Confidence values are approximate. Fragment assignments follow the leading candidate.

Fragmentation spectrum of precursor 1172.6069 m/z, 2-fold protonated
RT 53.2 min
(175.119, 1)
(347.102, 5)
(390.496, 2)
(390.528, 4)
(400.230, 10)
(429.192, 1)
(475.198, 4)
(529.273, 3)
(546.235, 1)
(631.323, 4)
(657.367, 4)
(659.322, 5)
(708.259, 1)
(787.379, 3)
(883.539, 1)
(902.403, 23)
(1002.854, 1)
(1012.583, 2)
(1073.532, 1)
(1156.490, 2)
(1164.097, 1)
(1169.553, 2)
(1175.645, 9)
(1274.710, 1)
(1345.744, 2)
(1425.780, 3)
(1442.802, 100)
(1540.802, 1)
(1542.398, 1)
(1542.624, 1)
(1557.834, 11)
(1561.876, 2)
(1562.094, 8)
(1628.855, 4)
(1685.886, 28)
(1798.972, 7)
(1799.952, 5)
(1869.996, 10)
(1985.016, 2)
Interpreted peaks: 175.12 = y(1) +R, 400.23 = y(3) +PQ, 529.27 = y(4) +E, 657.37 = y(5) +K, 883.54 = y(7) +LL, 1012.58 = y(8) +E, 1175.65 = y(9) +Y, 1274.71 = y(10) +V, 1345.74 = y(11) +A, 1442.80 = y(12) +P, 1557.83 = y(13) +D, 1628.86 = y(14) +A, 1685.89 = y(15) +G, 1798.97 = y(16) +L, 1870.00 = y(17) +A, 475.20 = b(4), 546.24 = b(5) +A, 659.32 = b(6) +L, 787.38 = b(8) +GA, 902.40 = b(9) +D, 1169.55 = b(12) +PAV, 1425.78 = y(12)-NH3, 1540.80 = y(13)-NH3, 631.32 = a(6), 1164.10 = precursor-NH3^2+, 347.10 = int. AC(+57.02)D
Best hit: KAC(+57.02)DALGADPAVYELLKEPQR
Confidence in the match: 99%
Mods: carbamidomethylation on C3
Molecular formula: C102H166N28O33S
Share of listed intensity explained: 88%
Cleavages seen: 15 of 20
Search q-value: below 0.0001
Measured neutral mass: 2343.199 Da

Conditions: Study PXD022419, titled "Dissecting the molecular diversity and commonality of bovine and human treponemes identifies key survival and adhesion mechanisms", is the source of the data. The sample: organism: Treponema phagedenis; material: cell pellet. Protease: trypsin. Measured on Q Exactive.